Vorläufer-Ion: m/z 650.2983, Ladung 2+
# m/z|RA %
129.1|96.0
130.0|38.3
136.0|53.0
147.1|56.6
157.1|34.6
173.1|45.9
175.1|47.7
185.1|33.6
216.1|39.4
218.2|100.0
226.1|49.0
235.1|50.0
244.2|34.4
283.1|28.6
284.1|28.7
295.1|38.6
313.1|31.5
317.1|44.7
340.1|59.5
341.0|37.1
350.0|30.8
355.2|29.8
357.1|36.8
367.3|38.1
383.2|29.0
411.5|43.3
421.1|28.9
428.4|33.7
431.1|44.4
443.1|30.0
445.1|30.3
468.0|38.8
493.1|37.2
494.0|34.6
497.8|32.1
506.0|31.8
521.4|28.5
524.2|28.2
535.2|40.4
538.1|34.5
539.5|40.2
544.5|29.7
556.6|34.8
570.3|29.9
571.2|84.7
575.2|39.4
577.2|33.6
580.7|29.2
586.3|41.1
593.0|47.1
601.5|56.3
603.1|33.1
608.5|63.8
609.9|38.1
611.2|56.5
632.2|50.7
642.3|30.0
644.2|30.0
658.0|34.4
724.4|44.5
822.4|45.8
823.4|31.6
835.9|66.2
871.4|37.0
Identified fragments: 147.1 (y1 +K), 218.2 (y2 +A), 317.1 (y3 +V), 445.1 (y4 +Q), 608.5 (y5 +Y), 822.4 (y7 +DV), 244.2 (b2 +EN), 129.1 (y1-H2O), 226.1 (b2-H2O), 313.1 (b3-H2O), 216.1 (a2), 136.0 (immonium Y)
Putative peptide: ENSM(+15.99)DVYQVAK, confident
Mods: oxidation on M4; Error: +0.6 ppm; Observed mass: 1298.582 Da; Stretches of unproven order: E1-N2, S3-M4, D5-V6

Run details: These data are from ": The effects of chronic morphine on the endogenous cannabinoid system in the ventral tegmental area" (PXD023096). The sample under study is from Rattus norvegicus. Recorded for this sample: strain: Sprague Dawley; material: ventral tegmental area tissue; extract: RIPA lysate, SDS-PAGE in-gel trypsin digest. Acquisition was done on Orbitrap Fusion Lumos. Expect fragment mass errors of up to 0.5 m/z.